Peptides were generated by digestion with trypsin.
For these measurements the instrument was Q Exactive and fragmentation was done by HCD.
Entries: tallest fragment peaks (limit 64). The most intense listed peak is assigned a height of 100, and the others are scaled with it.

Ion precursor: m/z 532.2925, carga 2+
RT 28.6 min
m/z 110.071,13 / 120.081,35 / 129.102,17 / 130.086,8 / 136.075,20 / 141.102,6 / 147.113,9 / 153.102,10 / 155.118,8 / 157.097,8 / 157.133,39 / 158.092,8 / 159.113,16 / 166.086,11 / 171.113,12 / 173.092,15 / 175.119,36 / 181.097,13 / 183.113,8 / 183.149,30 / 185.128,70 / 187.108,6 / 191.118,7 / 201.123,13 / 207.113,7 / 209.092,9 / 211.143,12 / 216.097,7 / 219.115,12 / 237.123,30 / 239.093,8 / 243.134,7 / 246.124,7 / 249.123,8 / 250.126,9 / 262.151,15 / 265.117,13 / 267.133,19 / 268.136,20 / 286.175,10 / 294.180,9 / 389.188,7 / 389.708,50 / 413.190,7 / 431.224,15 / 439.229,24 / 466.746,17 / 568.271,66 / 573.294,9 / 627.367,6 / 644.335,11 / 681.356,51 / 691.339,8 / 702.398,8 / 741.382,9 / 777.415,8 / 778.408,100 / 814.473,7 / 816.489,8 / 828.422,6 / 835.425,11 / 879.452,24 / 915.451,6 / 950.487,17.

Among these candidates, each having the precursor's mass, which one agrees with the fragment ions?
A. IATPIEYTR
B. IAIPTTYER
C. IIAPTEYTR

IATPIEYTR, choice A. For the b and y ions, the match counts are 10 for A, 5 for B and 4 for C.

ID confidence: 99%
Assignments:
  175.12 y1
  439.23 y3
  568.27 y4
  681.36 y5
  778.41 y6
  389.71 y6++
  879.45 y7
  950.49 y8
  185.13 b2
  286.18 b3
  158.09 y1-NH3
  431.22 y7-H2O++
  466.75 y8-H2O++
  157.13 a2
  173.09 int AT
  183.15 int PI-CO
  211.14 int PI
  237.12 int YT-CO
  243.13 int IE
  265.12 int YT
  136.08 imm(Y)